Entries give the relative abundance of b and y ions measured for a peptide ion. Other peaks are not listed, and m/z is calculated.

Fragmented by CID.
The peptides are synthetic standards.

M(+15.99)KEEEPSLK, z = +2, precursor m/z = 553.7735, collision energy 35
222.644 = 1 y4++
260.197 = 5 y2+
276.138 = 23 b2+
287.166 = 1 y5++
332.136 = 1 b5++
347.229 = 3 y3+
351.687 = 1 y6++
380.663 = 1 b6++
405.180 = 23 b3+
416.208 = 1 y7++
424.179 = 1 b7++
444.282 = 90 y4+
480.256 = 7 y8++
480.721 = 7 b8++
534.223 = 14 b4+
573.324 = 20 y5+
663.265 = 46 b5+
702.367 = 52 y6+
760.318 = 1 b6+
831.409 = 100 y7+
847.350 = 5 b7+
959.504 = 6 y8+
960.434 = 22 b8+

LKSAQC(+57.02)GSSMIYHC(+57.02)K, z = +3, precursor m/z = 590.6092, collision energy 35
222.605 = 1 y3++
242.186 = 7 b2+
304.136 = 3 y4++
307.143 = 8 y2+
329.218 = 2 b3+
360.679 = 3 y5++
373.187 = 1 b7++
400.255 = 1 b4+
416.703 = 1 b8++
426.199 = 4 y6++
444.202 = 8 y3+
460.219 = 1 b9++
469.715 = 4 y7++
513.231 = 3 y8++
525.739 = 2 b10++
528.314 = 4 b5+
541.742 = 5 y9++
582.281 = 28 b11++
607.266 = 22 y4+
621.757 = 5 y10++
663.813 = 2 b12++
685.786 = 2 y11++
688.345 = 2 b6+
720.350 = 14 y5+
721.305 = 15 y12++
732.342 = 9 b13++
745.366 = 2 b7+
764.821 = 100 y13++
812.357 = 5 b14++
828.868 = 2 y14++
832.398 = 2 b8+
851.390 = 5 y6+
919.430 = 3 b9+
938.422 = 5 y7+
1025.454 = 1 y8+
1050.471 = 4 b10+
1082.476 = 1 y9+
1163.555 = 1 b11+
1242.506 = 1 y10+
1326.618 = 1 b12+

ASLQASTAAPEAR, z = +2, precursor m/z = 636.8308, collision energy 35
246.156 = 7 y2+
272.160 = 2 b3+
307.666 = 1 y6++
358.190 = 1 y7++
375.199 = 2 y3+
400.219 = 11 b4+
437.225 = 1 y9++
471.256 = 25 b5+
472.251 = 100 y4+
501.254 = 19 y10++
543.289 = 69 y5+
558.288 = 47 b6+
601.312 = 6 y12++
614.326 = 67 y6+
659.336 = 20 b7+
715.373 = 55 y7+
730.373 = 30 b8+
801.410 = 58 b9+
802.405 = 72 y8+
873.442 = 39 y9+
898.463 = 2 b10+
1001.501 = 14 y10+
1027.505 = 5 b11+
1098.543 = 4 b12+
1114.585 = 1 y11+

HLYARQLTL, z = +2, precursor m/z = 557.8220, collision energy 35
233.150 = 3 y2+
243.129 = 1 b4++
251.150 = 46 b2+
321.180 = 1 b5++
346.234 = 1 y3+
351.219 = 1 y6++
385.209 = 4 b6++
414.214 = 6 b3+
432.751 = 1 y7++
441.751 = 22 b7++
474.292 = 2 y4+
485.251 = 2 b4+
489.293 = 1 y8++
492.275 = 47 b8++
630.393 = 4 y5+
641.352 = 2 b5+
701.430 = 19 y6+
769.410 = 2 b6+
864.494 = 100 y7+
882.494 = 5 b7+
977.578 = 19 y8+
983.542 = 1 b8+

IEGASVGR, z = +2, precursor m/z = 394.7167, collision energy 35
175.119 = 1 y1+
209.624 = 1 y4++
232.140 = 3 y2+
243.134 = 45 b2+
245.143 = 1 y5++
273.653 = 1 y6++
300.155 = 3 b3+
331.209 = 3 y3+
338.175 = 1 y7++
371.193 = 6 b4+
418.241 = 12 y4+
458.225 = 1 b5+
489.278 = 3 y5+
546.299 = 100 y6+
557.293 = 1 b6+
614.314 = 1 b7+
675.342 = 9 y7+

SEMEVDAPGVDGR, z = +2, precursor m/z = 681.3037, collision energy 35
217.082 = 3 b2+
232.140 = 4 y2+
300.659 = 1 y6++
336.177 = 1 y7++
347.167 = 13 y3+
348.122 = 7 b3+
443.225 = 1 y9++
446.236 = 2 y4+
477.165 = 17 b4+
503.257 = 4 y5+
507.746 = 1 y10++
573.266 = 25 y11++
576.233 = 33 b5+
600.310 = 100 y6+
637.788 = 1 y12++
671.347 = 29 y7+
691.260 = 8 b6+
762.297 = 53 b7+
786.374 = 82 y8+
859.350 = 2 b8+
885.442 = 32 y9+
916.372 = 1 b9+
1014.485 = 13 y10+
1015.440 = 20 b10+
1130.467 = 4 b11+
1145.526 = 5 y11+
1187.489 = 1 b12+

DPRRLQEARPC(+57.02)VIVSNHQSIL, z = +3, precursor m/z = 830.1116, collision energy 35
245.186 = 1 y2+
263.148 = 1 b4++
299.171 = 1 y5++
332.218 = 2 y3+
356.193 = 1 y6++
369.188 = 2 b3+
448.241 = 9 b7++
449.243 = 1 y8++
460.277 = 7 y4+
483.759 = 14 b8++
505.785 = 3 y9++
525.289 = 4 b4+
555.319 = 2 y10++
561.810 = 9 b9++
597.336 = 12 y5+
610.336 = 4 b10++
635.335 = 4 y11++
638.373 = 12 b5+
683.861 = 16 y12++
711.378 = 29 y6+
739.886 = 32 b12++
761.912 = 38 y13++
766.432 = 23 b6+
796.428 = 17 b13++
797.430 = 100 y14++
798.410 = 69 y7+
845.962 = 18 b14++
889.478 = 43 b15++
895.474 = 23 b7+
897.479 = 14 y8+
925.981 = 6 y16++
946.500 = 37 b16++
966.512 = 5 b8+
982.523 = 9 y17++
1010.563 = 7 y9+
1015.029 = 55 b17++
1060.573 = 14 y18++
1079.058 = 8 b18++
1122.574 = 5 b19++
1122.613 = 5 b9+
1219.665 = 3 b10+
1269.662 = 1 y11+
1366.715 = 14 y12+
1593.853 = 21 y14+

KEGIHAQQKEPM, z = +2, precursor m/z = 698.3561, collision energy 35
247.111 = 74 y2+
258.145 = 4 b2+
376.154 = 8 y3+
382.706 = 1 b7++
428.250 = 3 b4+
446.735 = 2 b8++
504.249 = 7 y4+
510.783 = 7 b9++
541.277 = 2 y9++
565.309 = 15 b5+
569.787 = 10 y10++
575.304 = 91 b10++
623.831 = 24 b11++
632.307 = 14 y5+
634.309 = 55 y11++
636.346 = 15 b6+
760.366 = 3 y6+
764.405 = 16 b7+
831.403 = 14 y7+
892.464 = 16 b8+
968.462 = 21 y8+
1020.559 = 47 b9+
1081.546 = 2 y9+
1138.567 = 12 y10+
1149.601 = 100 b10+

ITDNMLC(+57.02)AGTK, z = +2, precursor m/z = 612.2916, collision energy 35
215.139 = 16 b2+
248.160 = 3 y2+
305.182 = 14 y3+
325.171 = 1 y6++
330.166 = 4 b3+
376.219 = 23 y4+
444.209 = 7 b4+
447.712 = 1 y8++
505.226 = 7 y9++
536.250 = 65 y5+
555.750 = 30 y10++
575.249 = 33 b5+
649.334 = 96 y6+
688.333 = 13 b6+
780.374 = 26 y7+
848.364 = 5 b7+
894.417 = 27 y8+
919.401 = 7 b8+
976.423 = 3 b9+
1009.444 = 100 y9+
1077.470 = 6 b10+
1110.492 = 23 y10+

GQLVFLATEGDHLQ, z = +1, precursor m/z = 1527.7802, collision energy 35
512.246 = 1 y4+
545.308 = 1 b5+
569.268 = 6 y5+
658.392 = 1 b6+
698.310 = 4 y6+
729.429 = 3 b7+
799.358 = 11 y7+
830.477 = 2 b8+
870.395 = 11 y8+
959.520 = 3 b9+
983.479 = 8 y9+
1016.541 = 1 b10+
1130.548 = 13 y10+
1131.568 = 6 b11+
1229.616 = 5 y11+
1268.627 = 54 b12+
1342.700 = 6 y12+
1381.711 = 100 b13+
1470.759 = 1 y13+

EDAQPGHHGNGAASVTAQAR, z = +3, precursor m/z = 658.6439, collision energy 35
245.077 = 1 b2+
246.156 = 1 y2+
273.653 = 1 y5++
316.114 = 2 b3+
323.188 = 1 y6++
366.704 = 1 y7++
374.215 = 2 y3+
444.173 = 4 b4+
445.252 = 7 y4+
465.197 = 1 b9++
522.218 = 2 b10++
523.273 = 1 y11++
546.299 = 24 y5+
551.784 = 1 y12++
586.247 = 13 b12++
620.313 = 4 y13++
621.766 = 9 b13++
645.368 = 7 y6+
665.282 = 1 b14++
714.816 = 6 b15++
717.353 = 4 y15++
732.400 = 15 y7+
735.306 = 1 b7+
765.880 = 100 y16++
803.437 = 14 y8+
829.909 = 2 y17++
864.888 = 1 b18++
865.427 = 4 y18++
872.365 = 1 b8+
874.474 = 2 y9+
900.406 = 1 b19++
922.941 = 1 y19++
929.386 = 1 b9+
931.496 = 2 y10+
1043.429 = 1 b10+
1045.538 = 1 y11+
1100.450 = 1 b11+
1102.560 = 1 y12+
1171.488 = 1 b12+
1239.619 = 1 y13+
1242.525 = 1 b13+
1329.557 = 1 b14+
1428.625 = 1 b15+

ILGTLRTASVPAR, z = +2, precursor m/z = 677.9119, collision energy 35
227.175 = 6 b2+
246.156 = 4 y2+
284.197 = 9 b3+
343.209 = 40 y3+
351.201 = 2 y7++
378.242 = 10 b7++
385.245 = 8 b4+
429.251 = 4 y8++
442.277 = 14 y4+
457.277 = 2 b9++
485.793 = 12 y9++
498.329 = 5 b5+
529.309 = 25 y5+
536.317 = 8 y10++
555.338 = 6 b11++
564.828 = 15 y11++
600.346 = 38 y6+
621.370 = 19 y12++
654.430 = 27 b6+
701.394 = 61 y7+
755.477 = 9 b7+
826.515 = 9 b8+
857.495 = 2 y8+
913.547 = 15 b9+
970.579 = 3 y9+
1012.615 = 100 b10+
1071.627 = 1 y10+
1109.668 = 4 b11+
1128.648 = 2 y11+
1180.705 = 66 b12+

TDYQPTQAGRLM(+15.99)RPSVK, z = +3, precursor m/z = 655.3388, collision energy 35
217.082 = 1 b2+
246.181 = 1 y2+
333.213 = 1 y3+
367.205 = 1 y6++
380.145 = 3 b3+
423.747 = 1 y7++
430.266 = 1 y4+
501.797 = 1 y8++
508.204 = 3 b4+
530.308 = 1 y9++
559.765 = 1 b10++
565.827 = 2 y10++
605.257 = 1 b5+
616.307 = 1 b11++
629.856 = 1 y11++
680.380 = 2 y12++
689.825 = 1 b12++
706.304 = 1 b6+
728.906 = 100 y13++
733.403 = 1 y6+
767.875 = 1 b13++
792.936 = 16 y14++
816.402 = 1 b14++
834.363 = 1 b7+
846.487 = 1 y7+
859.918 = 1 b15++
874.467 = 17 y15++
905.400 = 1 b8+
909.452 = 2 b16++
931.981 = 1 y16++
962.421 = 1 b9+
1002.588 = 1 y8+
1059.609 = 1 y9+
1118.522 = 1 b10+
1130.646 = 1 y10+
1258.705 = 1 y11+
1631.796 = 1 b14+